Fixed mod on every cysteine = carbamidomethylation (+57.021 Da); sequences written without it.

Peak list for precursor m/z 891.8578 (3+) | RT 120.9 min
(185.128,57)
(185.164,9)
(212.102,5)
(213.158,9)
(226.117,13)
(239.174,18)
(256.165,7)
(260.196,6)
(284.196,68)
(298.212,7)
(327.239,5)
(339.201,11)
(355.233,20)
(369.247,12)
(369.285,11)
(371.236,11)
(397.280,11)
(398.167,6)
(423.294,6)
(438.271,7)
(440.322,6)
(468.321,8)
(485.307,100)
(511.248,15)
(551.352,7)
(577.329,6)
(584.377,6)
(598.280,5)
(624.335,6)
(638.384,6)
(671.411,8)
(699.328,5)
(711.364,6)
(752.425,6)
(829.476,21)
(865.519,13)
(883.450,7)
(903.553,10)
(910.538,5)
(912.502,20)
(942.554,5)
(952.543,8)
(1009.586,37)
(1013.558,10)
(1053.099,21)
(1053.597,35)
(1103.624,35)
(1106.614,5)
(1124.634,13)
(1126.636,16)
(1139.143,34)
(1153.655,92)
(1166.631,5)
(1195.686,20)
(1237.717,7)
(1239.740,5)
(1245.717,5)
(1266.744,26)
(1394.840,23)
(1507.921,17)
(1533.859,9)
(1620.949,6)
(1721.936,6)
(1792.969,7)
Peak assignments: 260.196 = y2; 485.307 = y4; 584.377 = y5; 671.411 = y6; 829.476 = y8; 942.554 = y9; 1153.655 = y11; 577.329 = y11++; 1266.744 = y12; 1394.840 = y13; 1507.921 = y14; 903.553 = y17++; 1009.586 = y19++; 1053.099 = y20++; 1103.624 = y21++; 1139.143 = y22++; 1195.686 = y23++; 185.128 = b2; 284.196 = b3; 397.280 = b4; 468.321 = b5; 1166.631 = b12; 952.543 = y18-NH3++; 551.352 = b6-H2O; 638.384 = b7-H2O; 369.285 = a4; 440.322 = a5; 185.164 = internal VL-CO; 212.102 = internal PN; 213.158 = internal VL; 226.117 = internal PQ; 339.201 = internal PQL; 355.233 = internal AVLA; 398.167 = internal PDAN; 438.271 = internal LPNI; 511.248 = internal PDANI; 624.335 = internal PDANII; 1053.597 = y20++ 13C
Peptide matches:
1. LAVLATSPDANIIKLPNISASVPQLK [almost certain, 99%]
Bond coverage: 17 of 25
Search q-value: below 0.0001
Taxon: Pseudomonas aeruginosa

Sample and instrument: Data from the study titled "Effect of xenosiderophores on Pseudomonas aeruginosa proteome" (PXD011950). Origin (species): Pseudomonas aeruginosa PAO1. Proteins were proteolysed with trypsin. Recorded on Q Exactive.